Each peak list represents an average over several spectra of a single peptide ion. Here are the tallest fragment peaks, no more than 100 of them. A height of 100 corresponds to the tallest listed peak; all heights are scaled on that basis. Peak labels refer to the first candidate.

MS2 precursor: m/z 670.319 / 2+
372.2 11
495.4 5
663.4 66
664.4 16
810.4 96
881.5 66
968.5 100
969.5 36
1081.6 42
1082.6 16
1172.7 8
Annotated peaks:
mz,ion
663.4,y_5
810.4,y_6
881.5,y_7
968.5,y_8
1081.6,y_9
372.2,b_3
664.4,y_5 M+1
969.5,y_8 M+1
1082.6,y_9 M+1
Proposed sequence: EELSAFLSQC(+57.02)R (confidence 0.99)
Formula: C56H90N16O20S
Calculated monoisotopic mass: 1338.6238 Da
Explained intensity: 97%
Bond coverage: 5 of 10
Protein's organism: Escherichia coli
Order taken from the database: L7-R11

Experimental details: The analysed material came from Escherichia coli. Ions fragmented via HCD. Fragment masses are of low resolution, good to about 0.5 m/z.